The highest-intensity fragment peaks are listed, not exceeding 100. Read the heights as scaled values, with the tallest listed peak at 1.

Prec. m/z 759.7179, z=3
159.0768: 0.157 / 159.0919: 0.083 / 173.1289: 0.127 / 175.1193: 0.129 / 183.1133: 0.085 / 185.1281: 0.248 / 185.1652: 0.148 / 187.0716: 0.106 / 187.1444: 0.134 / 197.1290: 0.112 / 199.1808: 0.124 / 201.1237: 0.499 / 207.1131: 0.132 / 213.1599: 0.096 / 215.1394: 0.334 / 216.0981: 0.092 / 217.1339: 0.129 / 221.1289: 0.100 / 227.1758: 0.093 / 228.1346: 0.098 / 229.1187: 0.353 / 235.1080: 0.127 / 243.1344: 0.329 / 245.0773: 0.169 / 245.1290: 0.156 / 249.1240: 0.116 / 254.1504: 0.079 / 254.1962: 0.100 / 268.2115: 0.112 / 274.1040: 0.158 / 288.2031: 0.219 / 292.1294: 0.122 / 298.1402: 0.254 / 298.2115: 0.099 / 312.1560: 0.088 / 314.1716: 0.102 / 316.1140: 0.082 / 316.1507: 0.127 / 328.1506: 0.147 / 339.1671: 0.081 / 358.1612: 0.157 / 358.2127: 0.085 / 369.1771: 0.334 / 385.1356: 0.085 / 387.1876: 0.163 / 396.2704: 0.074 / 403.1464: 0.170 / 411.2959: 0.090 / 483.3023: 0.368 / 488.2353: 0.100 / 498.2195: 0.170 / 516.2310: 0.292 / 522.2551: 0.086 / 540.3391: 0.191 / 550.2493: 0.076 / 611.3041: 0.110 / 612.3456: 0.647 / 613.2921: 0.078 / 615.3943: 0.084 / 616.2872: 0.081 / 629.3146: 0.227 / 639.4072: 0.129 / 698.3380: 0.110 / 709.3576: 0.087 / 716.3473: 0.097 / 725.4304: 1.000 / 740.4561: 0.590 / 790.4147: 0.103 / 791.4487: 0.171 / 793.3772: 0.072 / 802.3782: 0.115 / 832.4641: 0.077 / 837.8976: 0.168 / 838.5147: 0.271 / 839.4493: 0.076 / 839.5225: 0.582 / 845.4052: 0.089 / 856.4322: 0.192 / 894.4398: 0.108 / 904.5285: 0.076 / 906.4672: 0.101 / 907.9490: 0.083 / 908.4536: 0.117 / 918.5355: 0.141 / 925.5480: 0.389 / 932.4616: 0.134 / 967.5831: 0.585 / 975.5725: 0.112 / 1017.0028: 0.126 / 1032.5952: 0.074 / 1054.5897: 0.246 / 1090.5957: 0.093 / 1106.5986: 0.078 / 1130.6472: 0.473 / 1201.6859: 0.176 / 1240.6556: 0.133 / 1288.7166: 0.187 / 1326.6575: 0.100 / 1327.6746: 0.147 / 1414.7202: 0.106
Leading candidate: SADELLSFSSGEESLLESQIK[Label:13C(6)15N(2)] - 99%
Mods: a heavy SILAC label on K21 | Chemical formula: C91[13C]6H157N21[15N]2O39 | Monoisotopic mass: 2276.1151 Da | Protein match: T-complex protein 1 subunit theta (CCT8, Q7K3J0) | Taxon: Drosophila melanogaster | Neutral mass: 2276.132 Da | Residues the ladder does not order: S1-A2, G11-E12, I20-K21
What each peak is: 725.4304 y6; 612.3456 y5; 925.5480 y8; 483.3023 y4; 516.2310 b5; 838.5147 y7; 1054.5897 y9; 629.3146 b6; 403.1464 b4; 498.2195 b5-H2O; 274.1040 b3; 159.0768 b2; 358.1612 int DEL; 1327.6746 y12; 1240.6556 y11; 268.2115 y2; 611.3041 b6-H2O; 698.3380 b7-H2O; 1414.7202 y13; 488.2353 a5; 716.3473 b7; 845.4052 b8-H2O; 385.1356 b4-H2O; 316.1140 int ADE; 396.2704 y3

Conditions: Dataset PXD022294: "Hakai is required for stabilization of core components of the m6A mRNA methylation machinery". Organism(s): Drosophila melanogaster. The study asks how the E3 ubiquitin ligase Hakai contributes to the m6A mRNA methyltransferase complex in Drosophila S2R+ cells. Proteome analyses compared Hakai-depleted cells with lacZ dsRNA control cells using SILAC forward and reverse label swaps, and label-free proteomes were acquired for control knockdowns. Recorded for this sample: strain: S2R+; material: cells; silac mix: Hakai knockdown (heavy) vs lacZ control knockdown (light), forward. For digestion, trypsin was used. Spectra from Q Exactive Plus, fragmentation method HCD.